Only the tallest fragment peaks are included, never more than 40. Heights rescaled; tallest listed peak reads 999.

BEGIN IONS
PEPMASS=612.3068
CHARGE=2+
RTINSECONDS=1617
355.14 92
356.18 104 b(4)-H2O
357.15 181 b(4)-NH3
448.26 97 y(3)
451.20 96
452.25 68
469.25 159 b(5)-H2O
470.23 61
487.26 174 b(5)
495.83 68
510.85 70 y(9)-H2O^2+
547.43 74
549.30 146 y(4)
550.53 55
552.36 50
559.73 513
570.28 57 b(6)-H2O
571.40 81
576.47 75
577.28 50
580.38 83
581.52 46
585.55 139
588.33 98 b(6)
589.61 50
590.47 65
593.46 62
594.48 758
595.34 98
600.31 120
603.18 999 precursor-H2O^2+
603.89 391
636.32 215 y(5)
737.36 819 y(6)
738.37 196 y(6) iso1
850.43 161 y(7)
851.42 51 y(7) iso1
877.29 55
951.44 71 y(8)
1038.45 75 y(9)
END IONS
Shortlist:
- ANSTITSTC(pam)VR (prob. 70%)
- none of these (prob. 30%)

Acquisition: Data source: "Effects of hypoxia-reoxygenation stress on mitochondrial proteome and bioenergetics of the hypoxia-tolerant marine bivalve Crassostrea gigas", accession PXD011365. The sample under study is from Magallana gigas. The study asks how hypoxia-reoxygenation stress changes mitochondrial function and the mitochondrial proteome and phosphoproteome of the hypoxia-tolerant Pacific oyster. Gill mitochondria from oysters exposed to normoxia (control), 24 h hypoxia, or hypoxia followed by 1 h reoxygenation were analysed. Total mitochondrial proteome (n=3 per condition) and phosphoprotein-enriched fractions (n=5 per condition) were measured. Experimental condition: material: gill mitochondria; extract: phosphoprotein-enriched mitochondrial proteins. The protein sample was treated with trypsin for digestion. Precursor fragmentation: CID. Fragment m/z values are accurate only to about 0.5.